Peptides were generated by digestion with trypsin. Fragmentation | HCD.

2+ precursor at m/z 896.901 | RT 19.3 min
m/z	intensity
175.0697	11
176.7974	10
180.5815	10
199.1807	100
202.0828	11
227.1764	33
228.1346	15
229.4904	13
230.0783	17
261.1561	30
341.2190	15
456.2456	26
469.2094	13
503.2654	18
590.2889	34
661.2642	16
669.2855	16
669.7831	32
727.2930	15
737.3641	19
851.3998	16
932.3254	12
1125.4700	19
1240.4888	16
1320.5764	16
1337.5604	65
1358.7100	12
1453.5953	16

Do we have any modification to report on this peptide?
Yes, it is modified: carbamidomethylation on C7.

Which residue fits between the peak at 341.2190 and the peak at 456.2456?
For a gap of 115.0266, the match is aspartate (D), with residue mass 115.0269.

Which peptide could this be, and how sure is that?
IINDPDC(cam)NNFSNQNK - 99%

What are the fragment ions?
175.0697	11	?
176.7974	10	?
180.5815	10	?
199.1807	100	a(2)+
202.0828	11	SN internal
227.1764	33	b(2)+
228.1346	15	IN internal
229.4904	13	?
230.0783	17	ND internal
261.1561	30	y(2)+
341.2190	15	b(3)+
456.2456	26	b(4)+
469.2094	13	?
503.2654	18	y(4)+
590.2889	34	y(5)+
661.2642	16	?
669.2855	16	y(11)++
669.7831	32	?
727.2930	15	?
737.3641	19	y(6)+
851.3998	16	y(7)+
932.3254	12	?
1125.4700	19	y(9)+
1240.4888	16	y(10)+
1320.5764	16	?
1337.5604	65	y(11)+
1358.7100	12	?
1453.5953	16	?

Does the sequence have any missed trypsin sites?
The peptide contains none.